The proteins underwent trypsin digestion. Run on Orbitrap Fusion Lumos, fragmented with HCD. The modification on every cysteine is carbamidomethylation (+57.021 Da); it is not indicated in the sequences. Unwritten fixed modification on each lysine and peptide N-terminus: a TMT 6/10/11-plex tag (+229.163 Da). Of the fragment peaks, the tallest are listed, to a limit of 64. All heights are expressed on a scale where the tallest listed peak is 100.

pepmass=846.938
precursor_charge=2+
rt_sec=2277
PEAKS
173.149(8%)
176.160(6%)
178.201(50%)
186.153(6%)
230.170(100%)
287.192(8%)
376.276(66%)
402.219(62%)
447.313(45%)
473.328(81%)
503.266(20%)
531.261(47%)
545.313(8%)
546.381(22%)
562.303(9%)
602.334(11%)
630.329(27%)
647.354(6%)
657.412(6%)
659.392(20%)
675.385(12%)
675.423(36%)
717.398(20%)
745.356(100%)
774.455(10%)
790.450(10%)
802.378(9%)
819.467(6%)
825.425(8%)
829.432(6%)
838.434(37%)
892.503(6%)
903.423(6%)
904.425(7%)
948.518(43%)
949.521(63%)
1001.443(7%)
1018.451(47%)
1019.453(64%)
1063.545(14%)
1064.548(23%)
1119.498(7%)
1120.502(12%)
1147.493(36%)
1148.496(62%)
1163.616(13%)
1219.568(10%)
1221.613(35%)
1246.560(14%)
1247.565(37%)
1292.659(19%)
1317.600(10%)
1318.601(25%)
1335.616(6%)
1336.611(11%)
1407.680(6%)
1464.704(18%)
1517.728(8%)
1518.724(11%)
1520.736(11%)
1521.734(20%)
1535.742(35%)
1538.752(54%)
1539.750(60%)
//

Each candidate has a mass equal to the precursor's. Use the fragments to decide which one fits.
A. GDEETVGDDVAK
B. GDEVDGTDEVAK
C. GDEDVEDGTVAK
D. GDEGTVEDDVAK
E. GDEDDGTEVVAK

Answer: B, GDEVDGTDEVAK.

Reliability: confident, 99%
Assigned peaks:
y1 +K 376.276
y2 +A 447.313
y3 +V 546.381
y4 +E 675.423
y5 +D 790.450
y7 +GT 948.518
y8 +D 1063.545
b1 +G 287.192
b2 +D 402.219
b3 +E 531.261
b4 +V 630.329
b5 +D 745.356
b6 +G 802.378
b7 +T 903.423
b8 +D 1018.451
b9 +E 1147.493
b10 +V 1246.560
b11 +A 1317.600
y4-H2O 657.412
a3 503.266
a4 602.334
a9 1119.498
whole tag 230.170
b7 13C 904.425